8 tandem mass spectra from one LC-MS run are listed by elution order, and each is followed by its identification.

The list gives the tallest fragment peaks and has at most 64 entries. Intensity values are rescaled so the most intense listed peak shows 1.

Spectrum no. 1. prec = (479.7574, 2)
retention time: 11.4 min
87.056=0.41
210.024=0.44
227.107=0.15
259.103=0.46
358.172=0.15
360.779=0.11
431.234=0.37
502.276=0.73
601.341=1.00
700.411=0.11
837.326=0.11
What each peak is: imm N = 87.056 | b(3) = 259.103 | b(4) = 358.172 | y(4) = 431.234 | y(5) = 502.276 | y(6) = 601.341 | y(7) = 700.411
First choice: SGNVVAGQAR
Match confidence: 0.90
PTMs: none
Calculated monoisotopic mass: 957.4992 Da
Backbone bonds with an ion: 4 of 9

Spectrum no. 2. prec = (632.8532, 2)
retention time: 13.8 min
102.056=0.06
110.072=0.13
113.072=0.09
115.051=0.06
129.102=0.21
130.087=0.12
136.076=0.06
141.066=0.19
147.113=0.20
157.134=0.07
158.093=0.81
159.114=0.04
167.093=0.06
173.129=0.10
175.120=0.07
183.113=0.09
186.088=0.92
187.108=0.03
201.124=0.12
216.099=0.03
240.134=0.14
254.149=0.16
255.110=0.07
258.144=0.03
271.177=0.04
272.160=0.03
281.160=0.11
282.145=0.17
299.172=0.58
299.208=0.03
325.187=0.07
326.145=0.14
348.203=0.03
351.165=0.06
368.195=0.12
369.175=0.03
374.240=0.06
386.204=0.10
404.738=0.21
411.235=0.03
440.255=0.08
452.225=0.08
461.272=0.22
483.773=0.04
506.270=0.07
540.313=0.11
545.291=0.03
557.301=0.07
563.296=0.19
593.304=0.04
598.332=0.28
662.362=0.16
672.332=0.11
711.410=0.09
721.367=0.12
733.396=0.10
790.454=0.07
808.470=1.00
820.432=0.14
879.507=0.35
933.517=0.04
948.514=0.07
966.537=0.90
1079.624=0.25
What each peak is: imm H = 110.072 | y(1)-H2O = 129.102 | y(1)-NH3 = 130.087 | y(1) = 147.113 | a(2) = 158.093 | int(LS-CO) = 173.129 | int(LS-H2O) = 183.113 | b(2) = 186.088 | int(LS) = 201.124 | int(SGA) = 216.099 | int(ALS-H2O) = 254.149 | a(3) = 271.177 | int(ALS) = 272.160 | b(3)-H2O = 281.160 | b(3)-NH3 = 282.145 | b(3) = 299.172 | y(3)-H2O = 299.208 | int(PLH) = 348.203 | b(4)-H2O = 368.195 | b(4)-NH3 = 369.175 | y(4) = 374.240 | b(4) = 386.204 | y(8) 2+ = 404.738 | y(9) 2+ = 440.255 | y(5) = 461.272 | y(10) 2+ = 483.773 | y(11) 2+ = 540.313 | int(PLHSGA) = 563.296 | y(6) = 598.332 | y(7) = 711.410 | y(8)-H2O = 790.454 | y(8) = 808.470 | y(9) = 879.507 | y(10) = 966.537 | y(11) = 1079.624
First choice: NALSAPLHSGAVK
Match confidence: 0.99
PTMs: none
Calculated monoisotopic mass: 1263.6935 Da
Backbone bonds with an ion: 9 of 12

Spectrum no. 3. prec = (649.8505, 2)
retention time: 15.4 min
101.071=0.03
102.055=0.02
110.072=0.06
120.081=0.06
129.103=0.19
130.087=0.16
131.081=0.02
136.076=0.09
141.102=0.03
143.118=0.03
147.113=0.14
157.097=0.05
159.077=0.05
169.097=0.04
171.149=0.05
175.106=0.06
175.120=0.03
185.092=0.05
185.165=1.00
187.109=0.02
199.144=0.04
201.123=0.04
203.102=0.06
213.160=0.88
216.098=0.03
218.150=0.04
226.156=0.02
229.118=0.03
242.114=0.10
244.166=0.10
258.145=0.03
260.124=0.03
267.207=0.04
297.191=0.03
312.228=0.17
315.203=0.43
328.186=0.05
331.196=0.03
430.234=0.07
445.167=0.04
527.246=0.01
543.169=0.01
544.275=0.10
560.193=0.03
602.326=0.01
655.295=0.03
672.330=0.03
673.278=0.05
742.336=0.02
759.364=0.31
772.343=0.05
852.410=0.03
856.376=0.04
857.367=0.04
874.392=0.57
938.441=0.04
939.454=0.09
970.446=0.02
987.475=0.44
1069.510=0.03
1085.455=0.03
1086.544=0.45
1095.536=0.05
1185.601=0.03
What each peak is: imm Q = 101.071 | y(1)-H2O = 129.103 | y(1)-NH3 = 130.087 | int(PA-CO) = 141.102 | y(1) = 147.113 | int(PA) = 169.097 | int(VV-CO) = 171.149 | a(2) = 185.165 | int(VV) = 199.144 | y(2)-NH3 = 201.123 | b(2) = 213.160 | int(SQ) = 216.098 | y(2) = 218.150 | int(LD) = 229.118 | y(3)-H2O = 297.191 | b(3) = 312.228 | y(3) = 315.203 | int(VLD) = 328.186 | y(4) = 430.234 | int(DSQN) = 445.167 | y(5)-NH3 = 527.246 | y(5) = 544.275 | y(6) = 672.330 | y(7)-NH3 = 742.336 | y(7) = 759.364 | y(8)-H2O = 856.376 | y(8)-NH3 = 857.367 | y(8) = 874.392 | y(9)-NH3 = 970.446 | y(9) = 987.475 | y(10)-NH3 = 1069.510 | y(10) = 1086.544 | y(11) = 1185.601
First choice: LVVLDSQNDPAK
Match confidence: 0.99
PTMs: none
Calculated monoisotopic mass: 1297.6878 Da
Backbone bonds with an ion: 11 of 11

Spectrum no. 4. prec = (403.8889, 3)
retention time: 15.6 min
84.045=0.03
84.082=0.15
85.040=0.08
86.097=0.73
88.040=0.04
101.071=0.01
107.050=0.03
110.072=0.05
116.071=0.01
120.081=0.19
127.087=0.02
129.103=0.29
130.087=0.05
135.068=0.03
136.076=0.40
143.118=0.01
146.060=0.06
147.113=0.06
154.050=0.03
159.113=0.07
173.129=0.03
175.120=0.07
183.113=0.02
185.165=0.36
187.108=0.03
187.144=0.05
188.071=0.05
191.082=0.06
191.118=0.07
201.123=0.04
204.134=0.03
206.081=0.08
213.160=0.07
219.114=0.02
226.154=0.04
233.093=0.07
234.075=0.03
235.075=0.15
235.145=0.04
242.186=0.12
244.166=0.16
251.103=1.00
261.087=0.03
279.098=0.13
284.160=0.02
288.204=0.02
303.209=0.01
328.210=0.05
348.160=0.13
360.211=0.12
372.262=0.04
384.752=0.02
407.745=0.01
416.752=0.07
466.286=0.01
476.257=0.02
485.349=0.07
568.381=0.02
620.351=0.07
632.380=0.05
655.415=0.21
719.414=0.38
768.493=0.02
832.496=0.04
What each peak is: imm K-NH3 = 84.082 | imm L/I = 86.097 | a(1) = 88.040 | y(1)-H2O = 129.103 | y(1)-NH3 = 130.087 | imm Y = 136.076 | y(1) = 147.113 | int(IS-CO) = 173.129 | int(IS-H2O) = 183.113 | int(VI-CO) = 185.165 | int(IS) = 201.123 | int(VI) = 213.160 | y(2)-H2O = 226.154 | int(SM[+15.9949]) = 235.075 | int(LK) = 242.186 | y(2) = 244.166 | a(2) = 251.103 | b(2)-H2O = 261.087 | b(2) = 279.098 | y(6)-CH4SO 2+ = 328.210 | int(ISM[+15.9949]) = 348.160 | y(6) 2+ = 360.211 | y(3) = 372.262 | y(7)-CH4SO 2+ = 384.752 | y(7)-H2O 2+ = 407.745 | y(7) 2+ = 416.752 | y(8) 2+ = 466.286 | int(SM[+15.9949]LK) = 476.257 | y(4) = 485.349 | y(5)-CH4SO = 568.381 | y(5) = 632.380 | y(6)-CH4SO = 655.415 | y(6) = 719.414 | y(7) = 832.496
First choice: DYVISM[+15.9949]LKPK
Match confidence: 0.99
PTMs: oxidation on M6
Calculated monoisotopic mass: 1208.6475 Da
Backbone bonds with an ion: 8 of 9

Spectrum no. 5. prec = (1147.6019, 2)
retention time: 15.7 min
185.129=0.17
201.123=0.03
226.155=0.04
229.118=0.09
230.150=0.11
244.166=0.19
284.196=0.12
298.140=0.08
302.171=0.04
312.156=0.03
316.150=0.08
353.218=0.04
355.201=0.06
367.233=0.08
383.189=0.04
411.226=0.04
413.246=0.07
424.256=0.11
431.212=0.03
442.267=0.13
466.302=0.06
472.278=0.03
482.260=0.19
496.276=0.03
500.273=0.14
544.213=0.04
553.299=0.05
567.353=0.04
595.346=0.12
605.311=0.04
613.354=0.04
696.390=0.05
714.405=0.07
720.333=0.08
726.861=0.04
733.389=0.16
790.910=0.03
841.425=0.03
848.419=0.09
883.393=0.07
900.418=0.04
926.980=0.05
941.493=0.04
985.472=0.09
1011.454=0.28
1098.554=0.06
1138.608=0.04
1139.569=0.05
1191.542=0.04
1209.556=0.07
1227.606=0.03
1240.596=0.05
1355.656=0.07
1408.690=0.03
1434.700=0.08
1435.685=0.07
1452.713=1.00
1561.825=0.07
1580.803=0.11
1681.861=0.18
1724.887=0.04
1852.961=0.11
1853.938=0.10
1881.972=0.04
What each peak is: b(2) = 185.129 | int(SI) = 201.123 | y(2)-H2O = 226.155 | int(VE) = 229.118 | int(TK) = 230.150 | y(2) = 244.166 | b(3) = 284.196 | int(VES-H2O) = 298.140 | int(SIT) = 302.171 | int(VES) = 316.150 | b(4) = 413.246 | y(4)-H2O = 424.256 | int(ESIT) = 431.212 | y(4) = 442.267 | a(5) = 472.278 | b(5)-H2O = 482.260 | b(5) = 500.273 | int(HDYQ) = 544.213 | y(5)-NH3 = 553.299 | b(6)-H2O = 595.346 | b(6) = 613.354 | b(7)-H2O = 696.390 | b(7) = 714.405 | y(13) 2+ = 726.861 | y(6) = 733.389 | y(14) 2+ = 790.910 | y(15) 2+ = 841.425 | y(7) = 848.419 | b(17) 2+ = 926.980 | y(17) 2+ = 941.493 | y(8) = 985.472 | y(9) = 1098.554 | parent-H2O 2+ = 1138.608 | y(10) = 1227.606 | y(12) = 1355.656 | y(13)-H2O = 1434.700 | y(13)-NH3 = 1435.685 | y(13) = 1452.713 | b(15) = 1561.825 | y(14) = 1580.803 | y(15) = 1681.861 | b(16) = 1724.887 | b(17) = 1852.961 | y(17) = 1881.972
First choice: AIVESITKPGAEIHDYQPTPK
Match confidence: 0.99
PTMs: none
Calculated monoisotopic mass: 2293.1954 Da
Backbone bonds with an ion: 16 of 20

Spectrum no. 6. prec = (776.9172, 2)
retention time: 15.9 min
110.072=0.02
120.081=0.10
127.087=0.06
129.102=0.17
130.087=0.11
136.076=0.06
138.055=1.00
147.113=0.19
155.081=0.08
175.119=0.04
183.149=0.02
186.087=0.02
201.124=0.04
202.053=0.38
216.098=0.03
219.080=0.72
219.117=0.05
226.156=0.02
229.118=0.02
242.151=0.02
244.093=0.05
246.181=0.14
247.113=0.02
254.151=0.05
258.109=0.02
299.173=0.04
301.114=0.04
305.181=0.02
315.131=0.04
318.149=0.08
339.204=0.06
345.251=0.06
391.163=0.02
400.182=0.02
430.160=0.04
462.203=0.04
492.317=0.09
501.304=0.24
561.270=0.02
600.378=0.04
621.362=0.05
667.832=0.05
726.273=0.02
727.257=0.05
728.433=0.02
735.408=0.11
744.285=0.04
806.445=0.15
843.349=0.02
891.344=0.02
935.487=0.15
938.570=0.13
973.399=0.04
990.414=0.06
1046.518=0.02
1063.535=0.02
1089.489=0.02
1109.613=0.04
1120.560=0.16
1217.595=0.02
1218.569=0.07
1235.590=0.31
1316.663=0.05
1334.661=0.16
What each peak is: y(1)-H2O = 129.102 | y(1)-NH3 = 130.087 | y(1) = 147.113 | a(2) = 201.124 | b(2) = 229.118 | y(3) = 305.181 | y(5) = 501.304 | y(6) = 600.378 | y(7) = 728.433 | y(9) = 938.570
First choice: VENTGNPIQVPVGTK
Match confidence: 0.90
PTMs: none
Calculated monoisotopic mass: 1551.8257 Da
Backbone bonds with an ion: 7 of 14

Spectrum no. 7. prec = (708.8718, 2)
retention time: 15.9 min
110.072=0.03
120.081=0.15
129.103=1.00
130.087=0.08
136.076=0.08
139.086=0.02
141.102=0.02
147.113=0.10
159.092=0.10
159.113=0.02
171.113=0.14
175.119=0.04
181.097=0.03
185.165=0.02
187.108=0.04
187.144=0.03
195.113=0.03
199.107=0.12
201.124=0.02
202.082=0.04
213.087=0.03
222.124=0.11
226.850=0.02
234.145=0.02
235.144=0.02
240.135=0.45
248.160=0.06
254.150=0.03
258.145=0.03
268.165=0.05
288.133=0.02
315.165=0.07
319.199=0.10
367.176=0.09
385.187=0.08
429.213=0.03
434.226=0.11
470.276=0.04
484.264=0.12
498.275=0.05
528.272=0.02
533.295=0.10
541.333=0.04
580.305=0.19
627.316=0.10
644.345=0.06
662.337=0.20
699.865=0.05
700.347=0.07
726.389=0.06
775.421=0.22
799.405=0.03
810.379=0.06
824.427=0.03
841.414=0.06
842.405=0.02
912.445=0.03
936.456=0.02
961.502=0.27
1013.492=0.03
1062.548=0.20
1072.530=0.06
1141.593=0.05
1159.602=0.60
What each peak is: y(1)-H2O = 129.103 | y(1)-NH3 = 130.087 | y(1) = 147.113 | imm W = 159.092 | int(PT-CO) = 171.113 | int(PT-H2O) = 181.097 | int(PT) = 199.107 | b(2)-H2O = 240.135 | y(2) = 248.160 | b(2) = 258.145 | int(TW) = 288.133 | y(3) = 319.199 | int(PTW-H2O) = 367.176 | int(PTW) = 385.187 | int(WLE) = 429.213 | y(4) = 434.226 | int(PTWL) = 498.275 | y(5) = 533.295 | y(10) 2+ = 580.305 | int(PTWLE) = 627.316 | y(6) = 662.337 | parent-H2O 2+ = 699.865 | int(PTWLEV) = 726.389 | y(7) = 775.421 | y(8) = 961.502 | y(9) = 1062.548 | y(10)-H2O = 1141.593 | y(10) = 1159.602
First choice: EKPTWLEVDATK
Match confidence: 0.99
PTMs: none
Calculated monoisotopic mass: 1415.7296 Da
Backbone bonds with an ion: 10 of 11

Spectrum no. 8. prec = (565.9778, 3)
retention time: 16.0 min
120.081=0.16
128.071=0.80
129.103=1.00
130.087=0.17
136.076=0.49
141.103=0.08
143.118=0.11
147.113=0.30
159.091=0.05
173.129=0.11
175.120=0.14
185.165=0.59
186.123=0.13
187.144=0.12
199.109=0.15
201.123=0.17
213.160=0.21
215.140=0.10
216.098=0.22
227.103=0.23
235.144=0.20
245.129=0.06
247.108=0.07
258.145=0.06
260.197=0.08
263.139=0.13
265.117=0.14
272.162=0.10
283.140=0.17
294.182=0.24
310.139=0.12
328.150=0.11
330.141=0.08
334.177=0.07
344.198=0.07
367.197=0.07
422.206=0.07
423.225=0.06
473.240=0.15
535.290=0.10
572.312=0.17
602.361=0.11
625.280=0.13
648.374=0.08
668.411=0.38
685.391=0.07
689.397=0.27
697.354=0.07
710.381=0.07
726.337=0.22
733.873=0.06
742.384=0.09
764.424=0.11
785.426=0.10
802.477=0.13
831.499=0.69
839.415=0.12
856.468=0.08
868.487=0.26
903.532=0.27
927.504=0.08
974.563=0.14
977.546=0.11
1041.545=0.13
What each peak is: y(1)-H2O = 129.103 | y(1)-NH3 = 130.087 | y(1) = 147.113 | a(2) = 185.165 | b(2) = 213.160 | y(2)-NH3 = 258.145 | y(3) = 422.206 | y(4) = 535.290 | b(11)-H2O 2+ = 572.312 | y(5) = 648.374 | y(13)-NH3 2+ = 733.873 | y(13) 2+ = 742.384 | y(6) = 785.426 | y(7) = 856.468 | y(8) = 927.504 | y(9)-CH4SO = 977.546 | y(9) = 1041.545
First choice: IVTNNLNAAHILM[+15.9949]QK
Match confidence: 0.99
PTMs: oxidation on M13
Calculated monoisotopic mass: 1694.9138 Da
Backbone bonds with an ion: 9 of 14

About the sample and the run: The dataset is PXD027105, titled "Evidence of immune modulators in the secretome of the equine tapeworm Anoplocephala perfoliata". Adult equine tapeworms were maintained in vitro and their secretome was fractionated by size exclusion chromatography into extracellular vesicles (EVs) and EV-depleted excretory-secretory products (ESP). Proteomics profiled whole EVs, trypsin-shaved EV surface proteins and EV-depleted ESP to identify putative immune modulators, searched against a new de novo transcriptome. Culture supernatant (DMEM, 39 °C, 5 h) centrifuged, filtered, concentrated, SEC-purified into EVs and EV-depleted ESP; EV surface shaved with trypsin (gel-free); EVs/ESP run on 1D SDS-PAGE, gel slices in-gel digested; nanoLC-MS/MS on Q Exactive HF. Sample details: organism: Anoplocephala perfoliata; material: excretory-secretory products (culture supernatant of adult worms); medium: supplemented DMEM; time: 5 h in vitro maintenance. Enzymatic digestion was performed using trypsin. Which instrument? Q Exactive HF.